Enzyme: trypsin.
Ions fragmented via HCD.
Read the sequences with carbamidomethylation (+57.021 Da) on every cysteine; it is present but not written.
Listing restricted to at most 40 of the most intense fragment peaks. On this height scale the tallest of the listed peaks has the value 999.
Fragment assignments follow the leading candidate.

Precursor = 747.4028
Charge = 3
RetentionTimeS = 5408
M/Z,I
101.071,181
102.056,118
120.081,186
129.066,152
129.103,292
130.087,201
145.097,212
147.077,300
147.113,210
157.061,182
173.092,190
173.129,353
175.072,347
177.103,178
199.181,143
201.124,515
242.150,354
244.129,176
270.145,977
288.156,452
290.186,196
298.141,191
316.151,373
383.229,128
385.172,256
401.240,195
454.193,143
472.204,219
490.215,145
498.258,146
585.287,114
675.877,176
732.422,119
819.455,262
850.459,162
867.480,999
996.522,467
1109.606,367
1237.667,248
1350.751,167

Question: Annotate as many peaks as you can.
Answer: 147.113 [y_1] | 867.480 [y_8] | 996.522 [y_9] | 1109.606 [y_10] | 1237.667 [y_11] | 1350.751 [y_12] | 675.877 [y_12^2] | 732.422 [y_13^2] | 819.455 [y_15^2] | 175.072 [b_2] | 288.156 [b_3] | 490.215 [b_5] | 129.103 [y_1-18] | 130.087 [y_1-17] | 850.459 [y_8-17] | 157.061 [b_2-18] | 270.145 [b_3-18] | 472.204 [b_5-18] | 585.287 [b_6-18] | 147.077 [a_2] | 173.129 [SL-28 internal] | 201.124 [SL internal] | 242.150 [LQ internal] | 298.141 [LSD-18 internal] | 316.151 [LSD internal] | 401.240 [ISSL internal] | 101.071 [imm Q] | 102.056 [imm E]

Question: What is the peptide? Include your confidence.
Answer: {"SSLSDISSLLQIEPRNGPAQK": "confident"}

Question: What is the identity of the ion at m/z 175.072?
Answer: Identity of m/z 175.072: b_2 - the first 2 residues (SS), charge 1+.

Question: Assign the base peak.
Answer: m/z: 867.480 | Ion: y_8 | Description: the last 8 residues (PRNGPAQK), charge 1+

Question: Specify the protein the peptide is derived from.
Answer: Mitochondrial import receptor subunit TOM34 (Tomm34, Q9CYG7), residues 279 to 299.

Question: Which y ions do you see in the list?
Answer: y1, y8, y9, y10, y11, y12, y13 and y15.